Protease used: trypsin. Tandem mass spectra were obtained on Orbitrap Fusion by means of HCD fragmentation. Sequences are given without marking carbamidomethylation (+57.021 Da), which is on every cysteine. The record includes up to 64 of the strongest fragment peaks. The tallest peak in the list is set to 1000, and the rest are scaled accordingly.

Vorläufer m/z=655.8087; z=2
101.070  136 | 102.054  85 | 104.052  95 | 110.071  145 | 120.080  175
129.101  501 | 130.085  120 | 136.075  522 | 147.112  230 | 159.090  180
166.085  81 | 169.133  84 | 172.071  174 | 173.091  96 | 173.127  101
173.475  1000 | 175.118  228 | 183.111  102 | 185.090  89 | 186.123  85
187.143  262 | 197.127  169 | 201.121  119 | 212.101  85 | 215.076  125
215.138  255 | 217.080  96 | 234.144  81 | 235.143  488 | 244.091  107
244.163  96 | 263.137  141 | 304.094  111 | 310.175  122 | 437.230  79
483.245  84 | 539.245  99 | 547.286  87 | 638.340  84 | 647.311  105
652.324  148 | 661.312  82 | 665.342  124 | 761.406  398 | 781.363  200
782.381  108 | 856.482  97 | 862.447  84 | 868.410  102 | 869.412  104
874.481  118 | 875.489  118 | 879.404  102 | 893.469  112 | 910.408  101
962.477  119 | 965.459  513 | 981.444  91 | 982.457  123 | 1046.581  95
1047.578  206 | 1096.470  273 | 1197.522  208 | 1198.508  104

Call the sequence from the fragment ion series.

A neutral mass of 1309.603 Da follows from the precursor at m/z 655.8087 with charge 2+.

y-ion series, C-terminus onward, starting at 19.018 (water plus a proton):
y1 147.112: +128.094 = K
y2 310.175: +163.063 = Y
y4 539.245: +229.070 = a gap that may be D + N (this step gives no order)
y5 652.324: +113.079 = L/I
y6 781.363: +129.039 = E
y7 910.408: +129.045 = E
y8 981.444: +71.036 = A
y9 1096.470: +115.026 = D
y10 1197.522: +101.052 = T
Interval from the last y ion to the full peptide (MH+): 113.09 = L/I

Combined: LTDAEEL{229.070}YK. These steps give only the mass of each gap. Any L could be I.

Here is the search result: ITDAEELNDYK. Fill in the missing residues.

ND weighs 229.070, for the gap of 229.070.
The whole peptide comes to 1309.604 Da, against 1309.603 measured.

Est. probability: 99%
Assigned peaks: imm. E = 102.054, y1-H2O = 129.101, y1-NH3 = 130.085, imm. Y = 136.075, y1 = 147.112, a2 = 187.143, b2-H2O = 197.127, b2 = 215.138, y2 = 310.175, y4 = 539.245, y5 = 652.324, y6 = 781.363, y7 = 910.408, y8 = 981.444, y9 = 1096.470, y10 = 1197.522